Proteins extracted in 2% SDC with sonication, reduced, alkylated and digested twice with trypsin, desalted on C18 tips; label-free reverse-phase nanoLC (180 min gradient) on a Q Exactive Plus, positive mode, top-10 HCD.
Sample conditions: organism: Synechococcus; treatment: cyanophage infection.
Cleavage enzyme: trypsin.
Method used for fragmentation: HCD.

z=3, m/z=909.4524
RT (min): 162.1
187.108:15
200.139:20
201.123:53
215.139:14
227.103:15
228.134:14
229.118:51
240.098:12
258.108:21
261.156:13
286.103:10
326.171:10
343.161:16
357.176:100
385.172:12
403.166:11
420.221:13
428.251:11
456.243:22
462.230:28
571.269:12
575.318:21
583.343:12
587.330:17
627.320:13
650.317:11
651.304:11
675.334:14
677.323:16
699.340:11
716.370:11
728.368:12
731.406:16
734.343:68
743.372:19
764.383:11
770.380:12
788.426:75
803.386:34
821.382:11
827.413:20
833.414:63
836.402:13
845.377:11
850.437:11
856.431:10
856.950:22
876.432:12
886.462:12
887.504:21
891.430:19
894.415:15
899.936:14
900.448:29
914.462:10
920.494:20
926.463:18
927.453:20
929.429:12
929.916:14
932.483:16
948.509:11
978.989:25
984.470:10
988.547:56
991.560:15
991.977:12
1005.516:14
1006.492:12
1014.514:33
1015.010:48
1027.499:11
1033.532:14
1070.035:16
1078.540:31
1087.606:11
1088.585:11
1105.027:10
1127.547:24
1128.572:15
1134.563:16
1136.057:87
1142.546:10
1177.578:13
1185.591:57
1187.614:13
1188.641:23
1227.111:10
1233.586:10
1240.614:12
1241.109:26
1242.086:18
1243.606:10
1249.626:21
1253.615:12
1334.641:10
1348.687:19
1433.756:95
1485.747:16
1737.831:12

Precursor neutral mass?
A neutral mass of 2725.335 Da follows from (m/z − 1.00728) × 3.

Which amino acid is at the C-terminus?
The residue is lysine (K).

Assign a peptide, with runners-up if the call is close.
VEQVDQAEQTLHC(cam)TVTVGGVLSNNK
Match confidence: near certain

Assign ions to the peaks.
357.176 b_3+; 1136.057 y_21++; 788.426 y_8+; 833.414 y_23+++; 1185.591 y_22++; 988.547 y_10+; 201.123 a_2+; 229.118 b_2+; 1015.010 y_19++ isotope; 1014.514 y_19++; 1078.540 y_20++; 462.230 y_4+; 1241.109 y_23-NH3++; 978.989 y_18++; 1127.547 y_21-NH3++; 1188.641 y_12+; 456.243 b_4+; 887.504 y_9+; 1249.626 y_23++; 575.318 y_5+; 258.108 int(EQ); 200.139 int(QV-CO); 1348.687 y_13+; 743.372 y_14++; 1070.035 y_20-NH3++; 1485.747 y_14+; 343.161 int(QVD); 731.406 y_7+; 228.134 int(QV); 215.139 int(TL); 1005.516 y_19-H2O++; 261.156 y_2+; 876.432 y_24+++; 571.269 b_5+; 770.380 b_7+; 240.098 int(EQ-H2O); 1240.614 y_23-H2O++; 428.251 a_4+; 699.340 b_6+; 1087.606 y_11+; 850.437 y_16++; 1233.586 b_23++; 914.462 y_17++